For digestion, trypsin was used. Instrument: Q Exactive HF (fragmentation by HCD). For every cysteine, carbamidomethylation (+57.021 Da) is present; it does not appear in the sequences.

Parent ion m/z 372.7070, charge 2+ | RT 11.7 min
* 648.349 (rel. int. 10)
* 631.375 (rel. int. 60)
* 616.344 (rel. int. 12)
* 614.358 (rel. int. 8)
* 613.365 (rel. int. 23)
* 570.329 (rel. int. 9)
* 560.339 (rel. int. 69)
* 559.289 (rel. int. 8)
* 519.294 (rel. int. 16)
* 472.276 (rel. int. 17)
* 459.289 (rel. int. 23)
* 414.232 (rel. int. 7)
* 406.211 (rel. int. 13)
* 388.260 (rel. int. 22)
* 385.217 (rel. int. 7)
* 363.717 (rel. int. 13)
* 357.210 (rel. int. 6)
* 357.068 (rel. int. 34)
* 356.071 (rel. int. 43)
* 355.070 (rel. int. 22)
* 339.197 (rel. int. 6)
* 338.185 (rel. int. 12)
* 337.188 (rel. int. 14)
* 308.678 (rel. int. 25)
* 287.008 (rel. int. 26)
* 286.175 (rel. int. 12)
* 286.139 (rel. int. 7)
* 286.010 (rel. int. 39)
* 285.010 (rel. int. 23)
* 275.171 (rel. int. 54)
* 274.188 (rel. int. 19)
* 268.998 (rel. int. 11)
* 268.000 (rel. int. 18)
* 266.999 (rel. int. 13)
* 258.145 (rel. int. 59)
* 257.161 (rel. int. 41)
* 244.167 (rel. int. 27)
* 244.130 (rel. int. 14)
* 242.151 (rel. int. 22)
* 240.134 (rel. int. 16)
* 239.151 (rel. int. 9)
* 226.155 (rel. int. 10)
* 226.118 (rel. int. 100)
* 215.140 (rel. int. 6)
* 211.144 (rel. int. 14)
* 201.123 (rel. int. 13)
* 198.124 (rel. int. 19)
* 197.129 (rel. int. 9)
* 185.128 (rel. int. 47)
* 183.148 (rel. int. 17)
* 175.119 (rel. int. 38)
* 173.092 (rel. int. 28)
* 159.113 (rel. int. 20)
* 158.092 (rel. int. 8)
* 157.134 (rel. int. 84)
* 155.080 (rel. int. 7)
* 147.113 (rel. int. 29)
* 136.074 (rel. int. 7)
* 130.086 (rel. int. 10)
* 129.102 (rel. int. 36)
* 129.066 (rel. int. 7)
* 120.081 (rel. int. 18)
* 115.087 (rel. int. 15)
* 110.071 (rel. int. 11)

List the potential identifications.
GAPLMQK
Estimated confidence: confident, 99%

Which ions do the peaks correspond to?
147.113 = y1, 275.171 = y2, 406.211 = y3, 519.294 = y4, 616.344 = y5, 308.678 = y5(2+), 129.066 = b2, 226.118 = b3, 129.102 = y1-H2O, 130.086 = y1-NH3, 257.161 = y2-H2O, 258.145 = y2-NH3, 198.124 = a3

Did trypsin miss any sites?
No missed cleavages.

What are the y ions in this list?
y1, y2, y3, y4 and y5.

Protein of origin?
Catenin delta 1 (CTNND1, A0A3Q1M1Q5), residues 931 to 937.

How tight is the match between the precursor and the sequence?
The theoretical m/z is 372.7073, which gives an error of -0.7 ppm.